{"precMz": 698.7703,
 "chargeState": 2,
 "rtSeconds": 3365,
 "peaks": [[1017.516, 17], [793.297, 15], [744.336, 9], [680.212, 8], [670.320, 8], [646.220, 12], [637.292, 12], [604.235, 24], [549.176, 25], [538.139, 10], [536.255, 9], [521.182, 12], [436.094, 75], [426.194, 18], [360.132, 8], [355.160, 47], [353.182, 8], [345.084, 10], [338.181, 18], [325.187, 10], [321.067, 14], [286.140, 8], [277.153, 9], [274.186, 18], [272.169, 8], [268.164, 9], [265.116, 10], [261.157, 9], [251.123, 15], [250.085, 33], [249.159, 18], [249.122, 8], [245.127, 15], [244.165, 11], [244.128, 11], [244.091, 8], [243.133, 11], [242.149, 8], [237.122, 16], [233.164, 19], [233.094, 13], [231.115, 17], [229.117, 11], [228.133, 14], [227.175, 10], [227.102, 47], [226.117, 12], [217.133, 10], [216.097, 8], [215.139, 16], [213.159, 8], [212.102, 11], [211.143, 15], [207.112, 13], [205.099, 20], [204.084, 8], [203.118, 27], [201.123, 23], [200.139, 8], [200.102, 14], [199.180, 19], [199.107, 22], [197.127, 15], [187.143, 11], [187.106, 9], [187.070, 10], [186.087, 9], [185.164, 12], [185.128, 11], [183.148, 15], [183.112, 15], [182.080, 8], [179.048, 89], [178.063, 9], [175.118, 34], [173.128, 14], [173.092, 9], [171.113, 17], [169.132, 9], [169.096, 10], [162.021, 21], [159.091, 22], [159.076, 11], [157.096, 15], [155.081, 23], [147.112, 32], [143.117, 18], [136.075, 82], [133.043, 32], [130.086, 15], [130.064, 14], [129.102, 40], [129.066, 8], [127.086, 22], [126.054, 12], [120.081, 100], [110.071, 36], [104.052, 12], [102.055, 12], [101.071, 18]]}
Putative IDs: {"C[Carbamidomethyl]C[Carbamidomethyl]DLPFPEQAC[Carbamidomethyl]": "99%"}
Elemental formula: C57H85N15O20S3
Calculated monoisotopic mass: 1395.5257 Da
Mass error: +0.2 ppm
Intensity explained: 30%
Cleavages seen: 7 of 10
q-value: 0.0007
Protein: Extracellular matrix protein 1 (ECM1, Q16610)
Location: 449-459
Neutral mass: 1395.526 Da
Residues the ladder does not order: P7-Q9
Annotation:
* 179.048 = y1
* 250.085 = y2
* 604.235 = y5
* 321.067 = b2
* 436.094 = b3
* 549.176 = b4
* 646.220 = b5
* 793.297 = b6
* 360.132 = y3-H2O
* 133.043 = a1
* 521.182 = a4
* 355.160 = internal-PEQ
* 426.194 = internal-PEQA
* 670.320 = internal-PFPEQA
* 101.071 = imm. Q
* 102.055 = imm. E
* 120.081 = imm. F

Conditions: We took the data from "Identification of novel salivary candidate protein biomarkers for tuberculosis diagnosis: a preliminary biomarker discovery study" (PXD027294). Derived from Homo sapiens. Sample conditions: material: saliva. Proteins were digested with trypsin. Recorded with HCD fragmentation (instrument: Q Exactive).